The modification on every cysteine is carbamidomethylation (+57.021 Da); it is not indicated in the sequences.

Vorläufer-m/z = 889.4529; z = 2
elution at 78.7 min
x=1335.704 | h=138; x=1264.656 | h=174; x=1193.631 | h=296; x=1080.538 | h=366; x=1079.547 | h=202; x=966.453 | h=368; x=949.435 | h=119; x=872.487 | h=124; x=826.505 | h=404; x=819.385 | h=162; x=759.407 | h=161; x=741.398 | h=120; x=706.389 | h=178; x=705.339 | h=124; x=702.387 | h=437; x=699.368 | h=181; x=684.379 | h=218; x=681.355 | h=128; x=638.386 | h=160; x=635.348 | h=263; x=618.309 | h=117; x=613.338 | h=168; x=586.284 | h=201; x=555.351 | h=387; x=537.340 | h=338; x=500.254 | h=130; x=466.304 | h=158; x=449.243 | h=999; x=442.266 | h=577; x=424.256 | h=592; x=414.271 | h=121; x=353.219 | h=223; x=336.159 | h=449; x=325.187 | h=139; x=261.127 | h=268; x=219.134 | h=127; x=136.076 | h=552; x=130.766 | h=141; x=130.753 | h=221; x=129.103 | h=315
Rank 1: LGSDAAALLFNSKNEDL
Match confidence: very likely
Formula: C77H124N20O28 | Calculated mass: 1776.8894 Da | Error: +1.0 ppm | Explained intensity: 15% | Cleavages seen: 6 of 16 | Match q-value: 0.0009
Fragment ions: 618.309 = y5, 705.339 = y6, 819.385 = y7, 966.453 = y8, 1079.547 = y9, 586.284 = b7, 699.368 = b8, 949.435 = y8-NH3, 681.355 = b8-H2O

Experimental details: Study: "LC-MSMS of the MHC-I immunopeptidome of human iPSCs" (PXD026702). Sampled organism(s): Homo sapiens. The spectra come from peptides that were not subjected to protease digestion. MS instrument: Q Exactive HF.